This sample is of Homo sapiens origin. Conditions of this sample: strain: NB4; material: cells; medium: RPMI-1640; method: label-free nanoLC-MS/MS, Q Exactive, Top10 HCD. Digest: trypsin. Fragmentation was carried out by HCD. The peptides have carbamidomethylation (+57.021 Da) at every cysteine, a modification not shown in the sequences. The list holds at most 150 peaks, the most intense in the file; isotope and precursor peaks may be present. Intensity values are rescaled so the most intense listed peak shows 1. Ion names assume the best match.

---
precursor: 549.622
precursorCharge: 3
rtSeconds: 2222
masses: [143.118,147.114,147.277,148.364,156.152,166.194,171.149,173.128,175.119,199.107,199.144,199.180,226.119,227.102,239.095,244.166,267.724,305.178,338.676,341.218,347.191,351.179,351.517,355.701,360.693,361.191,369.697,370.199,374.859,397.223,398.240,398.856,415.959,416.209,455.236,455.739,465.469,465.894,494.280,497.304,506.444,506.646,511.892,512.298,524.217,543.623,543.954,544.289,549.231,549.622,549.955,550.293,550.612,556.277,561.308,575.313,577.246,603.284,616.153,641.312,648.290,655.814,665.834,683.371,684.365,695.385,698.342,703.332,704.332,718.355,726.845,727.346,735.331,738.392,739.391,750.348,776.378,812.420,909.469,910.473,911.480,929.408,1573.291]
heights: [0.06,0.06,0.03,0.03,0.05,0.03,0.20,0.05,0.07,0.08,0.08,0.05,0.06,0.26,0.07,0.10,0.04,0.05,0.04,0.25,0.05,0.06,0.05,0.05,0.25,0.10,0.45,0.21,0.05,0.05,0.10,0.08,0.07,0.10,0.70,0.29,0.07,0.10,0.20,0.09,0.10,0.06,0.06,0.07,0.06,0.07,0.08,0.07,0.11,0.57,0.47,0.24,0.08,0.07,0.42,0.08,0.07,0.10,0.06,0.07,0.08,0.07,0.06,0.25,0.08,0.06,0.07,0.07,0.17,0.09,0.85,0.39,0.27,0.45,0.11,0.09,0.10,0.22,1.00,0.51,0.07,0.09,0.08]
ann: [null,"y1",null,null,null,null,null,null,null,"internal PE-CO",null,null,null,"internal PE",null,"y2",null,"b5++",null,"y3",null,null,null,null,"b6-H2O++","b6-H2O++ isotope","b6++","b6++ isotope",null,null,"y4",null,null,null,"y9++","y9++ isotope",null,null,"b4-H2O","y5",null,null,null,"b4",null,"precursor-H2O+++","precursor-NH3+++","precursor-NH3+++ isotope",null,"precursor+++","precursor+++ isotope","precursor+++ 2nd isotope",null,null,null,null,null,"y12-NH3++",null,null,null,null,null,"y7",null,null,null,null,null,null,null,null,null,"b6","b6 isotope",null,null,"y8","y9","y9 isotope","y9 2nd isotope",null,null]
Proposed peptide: (+43.01)-RKPSPEPEGEVGPPK, probability 99%
Theoretical neutral mass: 1645.8424 Da
Share of listed intensity explained: 58%
Bonds covered: 10 of 14
From protein: Interferon regulatory factor 2-binding protein 2 (IRF2BP2, Q7Z5L9)
Protein positions: 357-371
Precursor neutral mass: 1645.844 Da
Order taken from the database: R1-S4, G9-E10